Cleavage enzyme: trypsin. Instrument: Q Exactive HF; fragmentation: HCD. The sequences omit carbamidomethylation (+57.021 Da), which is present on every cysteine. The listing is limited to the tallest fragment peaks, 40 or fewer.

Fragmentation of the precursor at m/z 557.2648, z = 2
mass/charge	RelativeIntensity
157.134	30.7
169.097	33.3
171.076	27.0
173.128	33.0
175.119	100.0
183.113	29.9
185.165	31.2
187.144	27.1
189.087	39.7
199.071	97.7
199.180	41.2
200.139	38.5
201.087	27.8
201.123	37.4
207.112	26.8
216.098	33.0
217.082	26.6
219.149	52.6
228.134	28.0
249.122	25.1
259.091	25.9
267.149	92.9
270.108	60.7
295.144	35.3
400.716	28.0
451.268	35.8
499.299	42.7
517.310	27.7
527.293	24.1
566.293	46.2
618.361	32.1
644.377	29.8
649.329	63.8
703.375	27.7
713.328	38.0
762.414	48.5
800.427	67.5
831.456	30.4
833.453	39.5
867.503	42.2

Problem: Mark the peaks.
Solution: 175.119 y1+ +R, 451.268 y3+ +IY, 566.293 y4+ +D, 713.328 y5+ +M(+15.99), 217.082 b2+ +DT, 649.329 y5-CH4SO+, 762.414 y6-CH4SO+, 833.453 y7-CH4SO+, 199.071 b2-H2O+, 270.108 b3-H2O+, 189.087 a2+

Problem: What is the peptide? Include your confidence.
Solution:
  DTALM(+15.99)DIYR (0.99)

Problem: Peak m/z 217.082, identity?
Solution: m/z 217.082 is labelled b2+, which refers to the first 2 residues (DT), charge 1+.

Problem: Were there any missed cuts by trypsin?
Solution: Missed cleavages: none.